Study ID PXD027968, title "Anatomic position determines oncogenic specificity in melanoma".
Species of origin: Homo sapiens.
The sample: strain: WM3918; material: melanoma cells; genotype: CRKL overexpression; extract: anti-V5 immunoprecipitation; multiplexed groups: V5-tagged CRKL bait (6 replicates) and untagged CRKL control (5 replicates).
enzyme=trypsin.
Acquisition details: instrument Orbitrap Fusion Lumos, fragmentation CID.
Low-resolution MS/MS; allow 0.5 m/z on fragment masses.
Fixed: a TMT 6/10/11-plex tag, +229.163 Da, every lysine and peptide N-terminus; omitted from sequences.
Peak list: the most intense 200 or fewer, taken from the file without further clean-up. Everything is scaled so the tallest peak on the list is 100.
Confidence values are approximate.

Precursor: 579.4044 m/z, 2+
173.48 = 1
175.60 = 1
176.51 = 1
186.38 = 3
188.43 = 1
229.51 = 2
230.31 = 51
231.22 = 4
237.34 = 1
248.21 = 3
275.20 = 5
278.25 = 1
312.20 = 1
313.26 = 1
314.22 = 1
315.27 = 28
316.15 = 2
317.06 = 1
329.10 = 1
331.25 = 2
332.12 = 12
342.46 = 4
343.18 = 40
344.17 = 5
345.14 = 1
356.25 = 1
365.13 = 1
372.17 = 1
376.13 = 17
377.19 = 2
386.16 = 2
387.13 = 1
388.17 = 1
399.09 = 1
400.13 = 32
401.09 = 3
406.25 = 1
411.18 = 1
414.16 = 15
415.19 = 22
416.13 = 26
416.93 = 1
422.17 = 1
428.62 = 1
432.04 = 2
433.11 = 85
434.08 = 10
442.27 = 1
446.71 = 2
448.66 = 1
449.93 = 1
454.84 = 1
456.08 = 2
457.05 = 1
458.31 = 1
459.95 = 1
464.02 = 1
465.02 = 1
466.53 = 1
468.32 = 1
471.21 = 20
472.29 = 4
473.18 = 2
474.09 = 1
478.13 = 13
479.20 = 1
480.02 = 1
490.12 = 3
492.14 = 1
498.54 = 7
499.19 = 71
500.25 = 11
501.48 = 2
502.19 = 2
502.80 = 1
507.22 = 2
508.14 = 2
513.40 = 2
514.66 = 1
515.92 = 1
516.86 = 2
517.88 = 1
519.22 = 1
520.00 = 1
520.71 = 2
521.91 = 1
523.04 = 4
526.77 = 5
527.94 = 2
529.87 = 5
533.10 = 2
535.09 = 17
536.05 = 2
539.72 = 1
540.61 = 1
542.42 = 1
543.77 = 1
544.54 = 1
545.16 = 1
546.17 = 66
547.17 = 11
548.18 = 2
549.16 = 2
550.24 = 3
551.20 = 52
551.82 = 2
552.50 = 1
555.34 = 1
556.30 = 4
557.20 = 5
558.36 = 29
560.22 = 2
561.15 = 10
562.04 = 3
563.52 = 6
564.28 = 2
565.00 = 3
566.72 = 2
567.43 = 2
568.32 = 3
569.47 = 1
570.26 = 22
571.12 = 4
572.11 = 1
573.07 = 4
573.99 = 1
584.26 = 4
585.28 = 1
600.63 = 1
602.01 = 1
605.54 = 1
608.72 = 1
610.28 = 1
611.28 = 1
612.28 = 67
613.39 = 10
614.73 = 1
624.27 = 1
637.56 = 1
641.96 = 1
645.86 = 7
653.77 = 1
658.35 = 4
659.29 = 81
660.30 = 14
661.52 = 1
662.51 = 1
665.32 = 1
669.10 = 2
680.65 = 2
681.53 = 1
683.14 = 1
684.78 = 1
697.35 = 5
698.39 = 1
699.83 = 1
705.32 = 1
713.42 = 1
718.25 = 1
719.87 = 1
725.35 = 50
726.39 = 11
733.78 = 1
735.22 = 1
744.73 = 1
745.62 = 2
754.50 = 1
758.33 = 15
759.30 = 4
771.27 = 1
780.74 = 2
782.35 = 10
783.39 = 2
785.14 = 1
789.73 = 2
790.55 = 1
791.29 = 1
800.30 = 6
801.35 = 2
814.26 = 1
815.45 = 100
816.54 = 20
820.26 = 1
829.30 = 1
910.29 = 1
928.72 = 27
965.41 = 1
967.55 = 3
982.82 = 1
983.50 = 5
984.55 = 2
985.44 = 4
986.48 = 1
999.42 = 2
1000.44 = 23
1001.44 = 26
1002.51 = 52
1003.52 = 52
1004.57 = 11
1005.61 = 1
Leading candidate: IGVLIGK - 0.99
Modifications: only the fixed ones
Precursor error: -0.6 ppm
Matched intensity: 57%
Backbone bonds with an ion: 6 of 6
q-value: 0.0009
Organism: Homo sapiens
Stretches of unproven order: none
Ion assignments: 815.45 is y6, 433.11 is y2, 659.29 is y4, 499.19 is b3, 612.28 is b4, 546.17 is y3, 725.35 is b5, 343.18 is b1, 400.13 is b2, 315.27 is a1, 416.13 is y2-NH3, 570.26 is precursor-H2O²⁺, 415.19 is y2-H2O, 471.21 is a3, 816.54 is y6 isotope, 376.13 is y1, 758.33 is y5, 660.30 is y4 isotope, 547.17 is y3 isotope, 726.39 is b5 isotope, 500.25 is b3 isotope, 613.39 is b4 isotope, 782.35 is b6, 434.08 is y2 isotope, 697.35 is a5, 759.30 is y5 isotope, 584.26 is a4, 401.09 is b2 isotope, 783.39 is b6 isotope, 377.19 is y1 isotope, 416.93 is y2-NH3 isotope